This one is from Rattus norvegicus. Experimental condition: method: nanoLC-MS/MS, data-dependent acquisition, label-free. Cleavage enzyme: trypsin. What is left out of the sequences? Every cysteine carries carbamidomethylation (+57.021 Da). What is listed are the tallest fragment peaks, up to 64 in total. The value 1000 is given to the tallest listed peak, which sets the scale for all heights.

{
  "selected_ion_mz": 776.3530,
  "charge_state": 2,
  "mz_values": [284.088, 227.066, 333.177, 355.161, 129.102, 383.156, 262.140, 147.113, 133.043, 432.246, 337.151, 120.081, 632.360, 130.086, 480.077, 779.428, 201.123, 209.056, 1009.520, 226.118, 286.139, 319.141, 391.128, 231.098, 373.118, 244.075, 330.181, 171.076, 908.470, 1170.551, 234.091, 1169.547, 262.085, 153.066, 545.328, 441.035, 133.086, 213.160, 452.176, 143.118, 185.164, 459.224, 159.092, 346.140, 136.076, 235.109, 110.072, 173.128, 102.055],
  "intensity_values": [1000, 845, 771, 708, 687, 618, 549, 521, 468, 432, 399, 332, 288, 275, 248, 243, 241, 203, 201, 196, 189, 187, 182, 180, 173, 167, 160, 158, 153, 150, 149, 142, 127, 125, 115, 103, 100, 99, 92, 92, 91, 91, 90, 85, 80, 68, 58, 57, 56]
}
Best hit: EN[Ammonia-loss]GVCTEFSLVADK (prob. 75%)
Measured neutral mass: 1550.691 Da
Interpreted peaks: 284.088 -> b3, 227.066 -> b2, 333.177 -> y3, 355.161 -> a4, 129.102 -> y1-H2O, 383.156 -> b4, 262.140 -> y2, 147.113 -> y1, 133.043 -> imm(C(cam)), 432.246 -> y4, 120.081 -> imm(F), 632.360 -> y6, 130.086 -> y1-NH3, 779.428 -> y7, 201.123 -> internal SL, 209.056 -> b2-H2O, 1009.520 -> y9, 286.139 -> internal VAD, 391.128 -> internal CTE, 231.098 -> internal TE, 373.118 -> internal CTE-H2O, 244.075 -> internal CT-H2O, 908.470 -> y8, 1170.551 -> y10 isotope, 234.091 -> internal CT-CO, 1169.547 -> y10, 262.085 -> internal CT, 545.328 -> y5, 213.160 -> internal LV, 185.164 -> internal LV-CO, 235.109 -> internal FS, 173.128 -> internal SL-CO, 102.055 -> a1